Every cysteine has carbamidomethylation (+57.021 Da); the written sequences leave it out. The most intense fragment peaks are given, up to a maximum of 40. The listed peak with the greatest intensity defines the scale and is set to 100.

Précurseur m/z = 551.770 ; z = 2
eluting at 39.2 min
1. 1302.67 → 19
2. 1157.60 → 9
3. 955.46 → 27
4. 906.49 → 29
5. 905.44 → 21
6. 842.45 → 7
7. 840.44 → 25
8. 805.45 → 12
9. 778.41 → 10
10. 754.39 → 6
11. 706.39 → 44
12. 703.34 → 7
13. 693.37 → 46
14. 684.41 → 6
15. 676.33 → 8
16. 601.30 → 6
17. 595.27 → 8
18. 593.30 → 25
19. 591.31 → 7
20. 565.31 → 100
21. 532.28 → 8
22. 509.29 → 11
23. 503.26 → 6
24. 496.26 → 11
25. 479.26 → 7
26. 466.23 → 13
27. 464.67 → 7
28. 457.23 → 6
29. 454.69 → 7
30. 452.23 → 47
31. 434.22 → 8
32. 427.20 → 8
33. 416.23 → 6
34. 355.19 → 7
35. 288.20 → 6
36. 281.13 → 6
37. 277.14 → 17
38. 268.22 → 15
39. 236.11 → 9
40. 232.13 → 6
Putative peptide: FDFQLGYGR
ID confidence: very high
Modifications: none
Molecular formula: C52H71N13O14
Calculated mass: 1101.5243 Da
Bond coverage: 5 of 8
Peptide ends: one end was not made by the enzyme
Residues the ladder does not order: G6-R9
Peaks accounted for:
452.23  y4
565.31  y5
693.37  y6
840.44  y7
955.46  y8

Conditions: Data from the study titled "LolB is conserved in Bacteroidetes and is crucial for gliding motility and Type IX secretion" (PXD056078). The sample was obtained from Flavobacterium johnsoniae. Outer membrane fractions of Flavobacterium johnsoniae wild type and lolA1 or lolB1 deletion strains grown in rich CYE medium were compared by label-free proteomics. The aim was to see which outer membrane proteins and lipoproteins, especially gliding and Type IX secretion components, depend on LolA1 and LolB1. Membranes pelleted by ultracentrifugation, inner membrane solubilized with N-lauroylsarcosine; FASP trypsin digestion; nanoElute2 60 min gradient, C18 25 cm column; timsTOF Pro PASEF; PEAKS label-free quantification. Proteins were proteolysed with trypsin. The instrument was timsTOF Pro.